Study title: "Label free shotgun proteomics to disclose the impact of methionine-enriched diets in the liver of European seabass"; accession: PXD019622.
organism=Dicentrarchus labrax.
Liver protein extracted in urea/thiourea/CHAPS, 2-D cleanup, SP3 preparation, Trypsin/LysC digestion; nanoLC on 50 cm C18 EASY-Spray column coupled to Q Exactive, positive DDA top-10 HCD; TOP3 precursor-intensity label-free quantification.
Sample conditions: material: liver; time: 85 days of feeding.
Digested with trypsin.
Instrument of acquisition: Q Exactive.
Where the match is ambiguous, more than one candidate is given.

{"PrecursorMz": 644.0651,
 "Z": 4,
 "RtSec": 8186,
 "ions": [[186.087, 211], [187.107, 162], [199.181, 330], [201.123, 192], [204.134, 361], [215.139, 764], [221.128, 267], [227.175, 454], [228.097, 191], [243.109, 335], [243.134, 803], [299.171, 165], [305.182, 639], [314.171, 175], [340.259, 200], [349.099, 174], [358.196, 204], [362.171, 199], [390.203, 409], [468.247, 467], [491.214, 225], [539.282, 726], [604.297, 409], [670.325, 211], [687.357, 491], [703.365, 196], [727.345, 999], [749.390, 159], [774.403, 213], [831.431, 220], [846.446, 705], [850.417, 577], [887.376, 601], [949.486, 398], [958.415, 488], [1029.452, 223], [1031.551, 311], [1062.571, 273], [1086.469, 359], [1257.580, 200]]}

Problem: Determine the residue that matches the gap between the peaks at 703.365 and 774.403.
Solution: With a residue mass of 71.037, alanine (A) matches the gap of 71.038.

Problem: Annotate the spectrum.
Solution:
204.134 y2 +GK
305.182 y3 +T
468.247 y4 +Y
539.282 y5 +A
670.325 y6 +M
727.345 y7 +G
887.376 y8 +C(+57.02)
958.415 y9 +A
1029.452 y10 +A
1086.469 y11 +G
243.134 b2 +LE
390.203 b3 +F
604.297 b5 +VD
703.365 b6 +V
774.403 b7 +A
187.107 y2-NH3
215.139 a2
186.087 int(GQ)
201.123 int(SL)
243.109 int(GQG)
299.171 int(LGQ)
314.171 int(VDV)
349.099 int(C(+57.02)GM)
362.171 int(FVD)
491.214 int(EFVD)

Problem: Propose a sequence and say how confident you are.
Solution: LEFVDVATGSLGQGLGAAC(+57.02)GMAYTGK
ID confidence: secure